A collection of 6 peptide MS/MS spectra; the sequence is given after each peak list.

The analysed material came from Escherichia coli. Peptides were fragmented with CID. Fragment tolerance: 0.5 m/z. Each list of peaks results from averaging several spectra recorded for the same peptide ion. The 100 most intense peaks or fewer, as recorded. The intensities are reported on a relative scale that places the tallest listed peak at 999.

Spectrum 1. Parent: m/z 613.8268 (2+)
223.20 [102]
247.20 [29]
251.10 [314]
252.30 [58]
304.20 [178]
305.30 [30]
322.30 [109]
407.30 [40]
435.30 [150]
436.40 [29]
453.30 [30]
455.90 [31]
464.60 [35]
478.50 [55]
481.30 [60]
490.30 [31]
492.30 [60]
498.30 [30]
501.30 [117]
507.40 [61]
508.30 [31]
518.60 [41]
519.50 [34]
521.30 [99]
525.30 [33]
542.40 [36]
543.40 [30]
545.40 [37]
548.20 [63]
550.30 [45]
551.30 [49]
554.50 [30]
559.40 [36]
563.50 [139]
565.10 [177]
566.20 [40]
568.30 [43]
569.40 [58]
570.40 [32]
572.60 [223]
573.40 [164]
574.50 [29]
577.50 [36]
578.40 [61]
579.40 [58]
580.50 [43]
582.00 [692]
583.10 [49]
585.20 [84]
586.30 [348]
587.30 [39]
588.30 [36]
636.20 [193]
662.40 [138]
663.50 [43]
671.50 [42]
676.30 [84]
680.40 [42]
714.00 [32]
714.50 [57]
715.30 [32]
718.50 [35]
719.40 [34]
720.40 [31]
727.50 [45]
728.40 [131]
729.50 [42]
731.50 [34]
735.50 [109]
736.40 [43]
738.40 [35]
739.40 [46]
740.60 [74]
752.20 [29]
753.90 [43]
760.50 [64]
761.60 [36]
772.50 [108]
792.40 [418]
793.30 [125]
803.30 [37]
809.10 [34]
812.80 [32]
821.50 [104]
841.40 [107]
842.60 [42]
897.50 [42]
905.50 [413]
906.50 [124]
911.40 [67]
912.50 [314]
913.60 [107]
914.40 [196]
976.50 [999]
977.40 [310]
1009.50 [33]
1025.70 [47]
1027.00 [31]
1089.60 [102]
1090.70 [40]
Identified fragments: y9 976.50; y7 792.40; y8 905.50; b2 251.10; y9 isotope 977.40; y5 636.20; b3-H2O or y2-H2O 304.20; b4 435.30; b7 662.40; y7 isotope 793.30; y8 isotope 906.50; y6 735.50; y2 or b3 322.30; y10 1089.60; a2 223.20; y4-NH3 548.20; b5 492.30; y6 isotope 736.40; b7 isotope 663.50; a4 407.30; y10 isotope 1090.70; b4 isotope 436.40
Assignment: HLALGVAGWM[Oxidation]R (confidence 0.98)

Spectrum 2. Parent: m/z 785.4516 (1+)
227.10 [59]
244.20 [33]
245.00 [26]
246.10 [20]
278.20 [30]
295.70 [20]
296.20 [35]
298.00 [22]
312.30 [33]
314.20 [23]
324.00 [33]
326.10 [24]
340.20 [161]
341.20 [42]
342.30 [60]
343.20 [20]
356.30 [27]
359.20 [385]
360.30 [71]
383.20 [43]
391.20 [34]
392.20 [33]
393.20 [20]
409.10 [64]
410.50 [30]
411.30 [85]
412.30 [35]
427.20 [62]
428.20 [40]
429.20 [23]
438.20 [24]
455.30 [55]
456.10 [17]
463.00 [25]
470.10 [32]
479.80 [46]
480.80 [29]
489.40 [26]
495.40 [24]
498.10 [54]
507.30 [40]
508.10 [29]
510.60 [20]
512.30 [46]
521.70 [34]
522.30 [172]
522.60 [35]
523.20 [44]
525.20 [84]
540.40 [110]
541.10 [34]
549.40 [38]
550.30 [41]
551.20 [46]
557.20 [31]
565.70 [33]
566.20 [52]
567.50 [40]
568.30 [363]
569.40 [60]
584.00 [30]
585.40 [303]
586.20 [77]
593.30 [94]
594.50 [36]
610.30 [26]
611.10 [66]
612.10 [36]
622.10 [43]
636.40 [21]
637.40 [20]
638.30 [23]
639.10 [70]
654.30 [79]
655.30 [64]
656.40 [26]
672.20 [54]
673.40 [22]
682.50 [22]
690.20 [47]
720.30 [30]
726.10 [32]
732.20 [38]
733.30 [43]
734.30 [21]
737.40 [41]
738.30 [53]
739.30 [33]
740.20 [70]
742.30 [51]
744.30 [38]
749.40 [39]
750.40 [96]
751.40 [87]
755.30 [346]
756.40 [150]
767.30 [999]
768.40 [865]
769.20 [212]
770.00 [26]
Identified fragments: precursor-H2O 767.30; y3 359.20; y5-NH3 568.30; y5 585.40; b5-H2O 522.30; b5 540.40; b6-H2O 593.30; y3 isotope 360.30; y5-NH3 isotope 569.40
Assignment: LSPEIAR (confidence 0.99)

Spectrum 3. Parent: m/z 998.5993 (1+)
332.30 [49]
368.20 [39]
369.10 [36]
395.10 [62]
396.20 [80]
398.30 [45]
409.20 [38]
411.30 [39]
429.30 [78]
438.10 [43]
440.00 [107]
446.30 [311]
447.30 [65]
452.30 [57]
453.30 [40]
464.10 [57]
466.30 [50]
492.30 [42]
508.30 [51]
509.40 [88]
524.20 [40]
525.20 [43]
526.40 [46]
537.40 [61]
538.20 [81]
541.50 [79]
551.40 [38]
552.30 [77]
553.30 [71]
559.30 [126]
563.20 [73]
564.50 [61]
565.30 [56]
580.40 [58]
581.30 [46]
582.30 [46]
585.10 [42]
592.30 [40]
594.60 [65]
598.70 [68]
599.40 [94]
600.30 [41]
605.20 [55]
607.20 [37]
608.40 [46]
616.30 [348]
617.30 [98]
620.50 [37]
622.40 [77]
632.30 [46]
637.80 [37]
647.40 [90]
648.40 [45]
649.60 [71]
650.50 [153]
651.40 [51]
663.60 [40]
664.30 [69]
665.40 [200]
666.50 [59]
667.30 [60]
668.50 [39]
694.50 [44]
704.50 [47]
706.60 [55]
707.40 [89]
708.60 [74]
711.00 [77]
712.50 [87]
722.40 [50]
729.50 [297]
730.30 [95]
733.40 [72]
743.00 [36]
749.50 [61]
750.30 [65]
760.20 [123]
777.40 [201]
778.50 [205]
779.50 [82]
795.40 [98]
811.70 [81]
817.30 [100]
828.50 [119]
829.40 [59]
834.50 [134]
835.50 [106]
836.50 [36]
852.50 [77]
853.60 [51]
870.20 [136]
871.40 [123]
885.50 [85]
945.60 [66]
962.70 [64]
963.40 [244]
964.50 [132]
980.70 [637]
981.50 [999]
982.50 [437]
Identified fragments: precursor-NH3 981.50; precursor-H2O 980.70; y7 616.30; y5 446.30; y8 729.50; b9-H2O 777.40; b10-H2O 834.50; y6 559.30; y9 828.50; y7 isotope 617.30; b9 795.40; y10 885.50; y5 isotope 447.30; y9 isotope 829.40
Assignment: IGVLGLNGAGK (confidence 0.99)

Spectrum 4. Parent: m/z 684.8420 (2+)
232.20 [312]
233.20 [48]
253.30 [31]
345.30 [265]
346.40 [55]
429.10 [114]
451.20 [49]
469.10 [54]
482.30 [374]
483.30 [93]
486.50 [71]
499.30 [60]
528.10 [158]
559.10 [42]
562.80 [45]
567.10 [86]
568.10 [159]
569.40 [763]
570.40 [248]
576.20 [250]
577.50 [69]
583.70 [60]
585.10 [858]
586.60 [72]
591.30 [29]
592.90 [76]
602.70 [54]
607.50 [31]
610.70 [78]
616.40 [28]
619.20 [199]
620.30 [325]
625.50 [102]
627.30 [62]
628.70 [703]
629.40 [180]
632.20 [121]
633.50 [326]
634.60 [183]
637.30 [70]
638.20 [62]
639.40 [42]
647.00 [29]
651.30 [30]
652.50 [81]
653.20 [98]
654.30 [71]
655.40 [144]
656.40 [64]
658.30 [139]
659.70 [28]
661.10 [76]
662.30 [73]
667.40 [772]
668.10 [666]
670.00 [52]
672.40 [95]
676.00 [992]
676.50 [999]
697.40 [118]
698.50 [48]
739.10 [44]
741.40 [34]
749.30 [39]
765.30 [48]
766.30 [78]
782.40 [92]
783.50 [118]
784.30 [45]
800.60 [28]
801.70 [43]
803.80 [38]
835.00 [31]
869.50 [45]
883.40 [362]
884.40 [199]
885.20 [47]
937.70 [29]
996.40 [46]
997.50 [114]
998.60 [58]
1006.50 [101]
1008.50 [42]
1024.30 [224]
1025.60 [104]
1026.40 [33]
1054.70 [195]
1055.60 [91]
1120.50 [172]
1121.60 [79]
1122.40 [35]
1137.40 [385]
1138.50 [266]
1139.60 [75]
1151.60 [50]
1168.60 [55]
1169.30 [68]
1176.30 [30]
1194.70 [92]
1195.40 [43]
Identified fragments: precursor-H2O²⁺ 676.00; y10²⁺ 585.10; y5 569.40; y11²⁺ 628.70; b10 1137.40; y4 482.30; y7 883.40; y2 232.20; b10 isotope 1138.50; y3 345.30; y5 isotope 570.40; b9 1024.30; y7 isotope 884.40; y9 1054.70; b10-NH3 1120.50; y9²⁺ 528.10; b6-NH3 655.40; y6 697.40; b7-NH3 783.50; y8 997.50; b9-H2O 1006.50; b6 672.40; y4 isotope 483.30; b7-H2O 782.40; b11 1194.70; y9 isotope 1055.60; b10-NH3 isotope 1121.60; b6-NH3 isotope 656.40; y8 isotope 998.60; y10 1168.60; b5-NH3 469.10; y10-NH3 1151.60; y6 isotope 698.50; b8-H2O 869.50; b7 800.60
Assignment: ISNGNWQSHIGR (confidence 0.99)

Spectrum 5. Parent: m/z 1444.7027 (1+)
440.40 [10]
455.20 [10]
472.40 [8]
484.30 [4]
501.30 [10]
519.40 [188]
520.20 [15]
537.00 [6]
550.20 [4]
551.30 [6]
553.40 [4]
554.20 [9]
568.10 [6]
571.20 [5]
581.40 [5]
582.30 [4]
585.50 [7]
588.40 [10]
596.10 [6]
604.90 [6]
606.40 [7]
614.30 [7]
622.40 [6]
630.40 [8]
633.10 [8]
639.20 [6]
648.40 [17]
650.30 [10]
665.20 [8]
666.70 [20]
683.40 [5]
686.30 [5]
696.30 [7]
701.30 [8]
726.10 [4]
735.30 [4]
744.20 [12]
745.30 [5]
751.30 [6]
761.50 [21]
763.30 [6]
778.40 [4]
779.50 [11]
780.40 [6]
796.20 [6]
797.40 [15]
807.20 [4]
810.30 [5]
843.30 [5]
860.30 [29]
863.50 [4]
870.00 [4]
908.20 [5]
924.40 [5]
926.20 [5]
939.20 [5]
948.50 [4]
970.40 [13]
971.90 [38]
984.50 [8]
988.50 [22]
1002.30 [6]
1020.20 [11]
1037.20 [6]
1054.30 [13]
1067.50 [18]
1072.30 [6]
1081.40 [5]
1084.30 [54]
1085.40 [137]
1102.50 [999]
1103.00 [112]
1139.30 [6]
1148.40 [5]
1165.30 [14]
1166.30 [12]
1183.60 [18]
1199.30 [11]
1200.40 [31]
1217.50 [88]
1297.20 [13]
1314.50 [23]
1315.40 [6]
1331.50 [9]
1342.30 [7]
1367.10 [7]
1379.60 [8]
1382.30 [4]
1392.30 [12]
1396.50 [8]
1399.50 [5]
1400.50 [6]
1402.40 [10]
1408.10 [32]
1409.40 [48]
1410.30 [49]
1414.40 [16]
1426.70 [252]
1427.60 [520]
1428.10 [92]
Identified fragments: y10 1102.50; precursor-NH3 1427.60; precursor-H2O 1426.70; y5 519.40; y10-NH3 1085.40; y11 1217.50; y9 988.50; y7 761.50
Assignment: INDNQVIEGAESR (confidence 0.99)

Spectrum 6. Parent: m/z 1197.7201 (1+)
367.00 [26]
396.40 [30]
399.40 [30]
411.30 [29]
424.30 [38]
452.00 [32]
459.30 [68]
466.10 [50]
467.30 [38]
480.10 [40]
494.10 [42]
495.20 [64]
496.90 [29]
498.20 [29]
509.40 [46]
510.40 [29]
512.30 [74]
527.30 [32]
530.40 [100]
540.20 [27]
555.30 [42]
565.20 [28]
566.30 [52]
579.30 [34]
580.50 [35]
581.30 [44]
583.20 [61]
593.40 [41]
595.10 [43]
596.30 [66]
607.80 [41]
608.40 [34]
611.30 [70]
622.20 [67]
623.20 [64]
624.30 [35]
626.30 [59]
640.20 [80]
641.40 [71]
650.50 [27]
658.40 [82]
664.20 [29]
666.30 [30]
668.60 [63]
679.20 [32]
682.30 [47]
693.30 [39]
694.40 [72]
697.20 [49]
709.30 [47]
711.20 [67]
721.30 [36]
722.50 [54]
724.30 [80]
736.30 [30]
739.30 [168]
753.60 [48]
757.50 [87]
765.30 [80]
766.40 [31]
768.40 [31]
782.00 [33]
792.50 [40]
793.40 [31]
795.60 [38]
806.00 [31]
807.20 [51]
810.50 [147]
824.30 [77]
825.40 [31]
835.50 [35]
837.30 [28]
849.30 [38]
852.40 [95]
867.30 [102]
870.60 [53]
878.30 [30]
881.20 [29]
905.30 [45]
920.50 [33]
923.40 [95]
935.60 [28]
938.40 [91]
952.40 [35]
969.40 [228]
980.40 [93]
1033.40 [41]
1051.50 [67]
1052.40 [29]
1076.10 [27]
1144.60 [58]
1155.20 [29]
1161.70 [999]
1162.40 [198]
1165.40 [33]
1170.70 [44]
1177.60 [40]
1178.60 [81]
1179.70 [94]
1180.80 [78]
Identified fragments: y10 969.40; b7 739.30; y6 530.40; b9 923.40; b8 852.40; precursor-H2O 1179.70; b10 980.40; y8 757.50; y7 658.40
Assignment: IDVIVQALAGAK (confidence 0.98)